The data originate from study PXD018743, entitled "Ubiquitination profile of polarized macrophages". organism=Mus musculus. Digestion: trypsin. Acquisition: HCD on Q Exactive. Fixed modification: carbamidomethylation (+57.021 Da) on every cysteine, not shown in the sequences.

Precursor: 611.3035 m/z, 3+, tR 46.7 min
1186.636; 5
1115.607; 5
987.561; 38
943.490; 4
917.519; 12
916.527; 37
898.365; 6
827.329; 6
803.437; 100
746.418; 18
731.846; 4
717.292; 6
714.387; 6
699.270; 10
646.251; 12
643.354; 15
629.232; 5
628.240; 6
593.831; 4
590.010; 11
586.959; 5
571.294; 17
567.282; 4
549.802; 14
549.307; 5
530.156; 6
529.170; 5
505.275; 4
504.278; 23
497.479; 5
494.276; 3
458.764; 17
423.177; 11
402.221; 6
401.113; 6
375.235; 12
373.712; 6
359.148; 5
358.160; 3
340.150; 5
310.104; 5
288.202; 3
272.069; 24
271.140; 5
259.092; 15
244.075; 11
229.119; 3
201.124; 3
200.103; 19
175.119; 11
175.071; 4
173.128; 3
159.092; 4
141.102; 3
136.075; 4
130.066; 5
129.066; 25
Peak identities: 175.119 is y1 +R; 288.202 is y2 +L; 375.235 is y3 +S; 504.278 is y4 +E; 746.418 is y5 +K(gg); 373.712 is y5^2; 803.437 is y6 +G; 402.221 is y6^2; 916.527 is y7 +L; 458.764 is y7^2; 987.561 is y8 +A; 494.276 is y8^2; 1115.607 is y9 +Q; 1186.636 is y10 +A; 593.831 is y10^2; 643.354 is y11^2 +V; 646.251 is b5; 717.292 is b6 +A; 549.307 is y9-18^2; 549.802 is y9-17^2; 272.069 is b2-17; 401.113 is b3-17; 529.170 is b4-18; 530.156 is b4-17; 628.240 is b5-18; 629.232 is b5-17; 699.270 is b6-18; 827.329 is b7-18; 898.365 is b8-18; 173.128 is internal-SL-28; 200.103 is internal-AQ; 201.124 is internal-SL; 229.119 is internal-EV; 259.092 is internal-EE; 271.140 is internal-AQA; 340.150 is internal-EEV-18; 358.160 is internal-EEV
Candidate peptides:
  QCEEVAQALGK(gg)ESLR 99%
Mods: a diglycine remnant of ubiquitin on K11; Formula: C74H126N24O28S; Mass error: -0.4 ppm; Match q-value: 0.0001; Taxon: Mus musculus; Order taken from the database: Q1-E4